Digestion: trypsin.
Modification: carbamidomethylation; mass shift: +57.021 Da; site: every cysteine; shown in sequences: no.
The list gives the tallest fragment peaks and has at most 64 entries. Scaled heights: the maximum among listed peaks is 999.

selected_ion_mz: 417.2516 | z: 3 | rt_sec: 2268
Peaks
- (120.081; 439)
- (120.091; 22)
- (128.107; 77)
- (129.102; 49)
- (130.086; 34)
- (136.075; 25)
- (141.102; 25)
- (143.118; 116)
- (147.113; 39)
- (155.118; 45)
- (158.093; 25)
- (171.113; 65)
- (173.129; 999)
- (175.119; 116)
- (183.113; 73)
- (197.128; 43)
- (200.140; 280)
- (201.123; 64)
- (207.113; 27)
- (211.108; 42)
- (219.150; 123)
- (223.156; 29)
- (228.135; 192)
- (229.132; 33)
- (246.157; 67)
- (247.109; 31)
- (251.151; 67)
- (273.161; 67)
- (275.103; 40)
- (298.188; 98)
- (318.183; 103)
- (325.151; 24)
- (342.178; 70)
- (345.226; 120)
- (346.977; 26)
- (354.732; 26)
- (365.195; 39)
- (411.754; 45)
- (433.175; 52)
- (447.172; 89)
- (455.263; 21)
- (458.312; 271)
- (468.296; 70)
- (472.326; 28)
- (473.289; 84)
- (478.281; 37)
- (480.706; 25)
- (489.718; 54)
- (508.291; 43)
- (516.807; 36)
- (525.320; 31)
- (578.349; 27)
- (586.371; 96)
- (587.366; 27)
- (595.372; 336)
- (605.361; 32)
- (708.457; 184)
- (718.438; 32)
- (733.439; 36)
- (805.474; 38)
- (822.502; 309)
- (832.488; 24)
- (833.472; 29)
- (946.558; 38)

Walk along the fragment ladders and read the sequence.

The 3+ precursor at m/z 417.2516 corresponds to a neutral mass of 1248.733 Da.

y series | from C-terminus | start H2O + H+ (19.018):
y1 175.119: +156.101 = R
y2 246.157: +71.038 = A
y3 345.226: +99.069 = V
y4 458.312: +113.086 = L/I
y5 595.372: +137.060 = H
y6 708.457: +113.085 = L/I
y7 822.502: +114.045 = N
From the final y ion to the full peptide (MH+): 427.24 = a stretch that the mass alone does not identify

Together the steps give (427.24 Da)NLHLVAR, with each open stretch written as its mass. Any L could be I.

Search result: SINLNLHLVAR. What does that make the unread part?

- SINL: calculated 427.243, observed 427.24
Peptide mass: 1248.730 Da (calculated).

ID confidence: near certain, 99%
Annotation:
173.129  a2
595.372  y5
822.502  y7
200.140  internal IN-CO
458.312  y4
228.135  internal IN
708.457  y6
345.226  y3
143.118  internal VA-CO
175.119  y1
298.188  y5++
183.113  b2-H2O
468.296  y8++
342.178  internal NLN
251.151  internal LH
246.157  y2
171.113  internal VA
201.123  b2
411.754  y7++
365.195  internal NLH
805.474  y7-NH3
478.281  internal LNLH
516.807  y9-NH3++
229.132  y2-NH3
525.320  y9++
223.156  internal LH-CO
578.349  y5-NH3
354.732  y6++
158.093  y1-NH3
455.263  internal INLN